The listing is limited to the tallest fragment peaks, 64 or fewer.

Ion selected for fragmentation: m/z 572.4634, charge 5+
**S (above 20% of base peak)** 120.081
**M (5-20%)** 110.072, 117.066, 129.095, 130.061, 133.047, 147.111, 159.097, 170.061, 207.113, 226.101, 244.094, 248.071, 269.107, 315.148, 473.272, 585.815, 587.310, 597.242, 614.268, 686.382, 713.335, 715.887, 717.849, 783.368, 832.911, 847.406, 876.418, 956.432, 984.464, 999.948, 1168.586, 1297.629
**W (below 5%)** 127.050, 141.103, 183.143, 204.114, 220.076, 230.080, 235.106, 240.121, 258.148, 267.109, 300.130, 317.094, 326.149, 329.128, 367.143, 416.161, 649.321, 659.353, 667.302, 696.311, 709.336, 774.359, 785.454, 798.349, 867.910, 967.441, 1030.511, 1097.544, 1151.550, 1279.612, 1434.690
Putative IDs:
* WQQGNVFSC[Carbamidomethyl]SVMHEALHNH[Carbamidomethyl]YTQK (likely)
Interpreted peaks:
ion	m/z
y_1	147.111
y_6	847.406
y_7	984.464
y_8	1097.544
y_9	1168.586
y_10	1297.629
y_10^2	649.321
y_11	1434.690
y_11^2	717.849
y_12^2	783.368
y_14^2	876.418
y_15^2	956.432
y_16^2	999.948
b_2	315.148
b_5	614.268
b_6	713.335
y_2-NH3	258.148
y_7-NH3	967.441
y_9-NH3	1151.550
y_10-H2O	1279.612
y_11-NH3^2	709.336
y_12-H2O^2	774.359
y_14-NH3^2	867.910
b_5-NH3	597.242
b_6-NH3	696.311
internal FS-CO	207.113
internal SC[Carbamidomethyl]-CO	220.076
internal FS	235.106
internal SC[Carbamidomethyl]	248.071
internal HE	267.109
internal MH	269.107
internal QGN	300.130
immonium H	110.072
immonium F	120.081

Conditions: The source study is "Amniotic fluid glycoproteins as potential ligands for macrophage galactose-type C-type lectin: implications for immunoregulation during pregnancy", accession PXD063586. Source organism: Homo sapiens. Conditions of this sample: material: amniotic fluid. Peptides were generated by digestion with trypsin. MS/MS acquired on Orbitrap Exploris 480.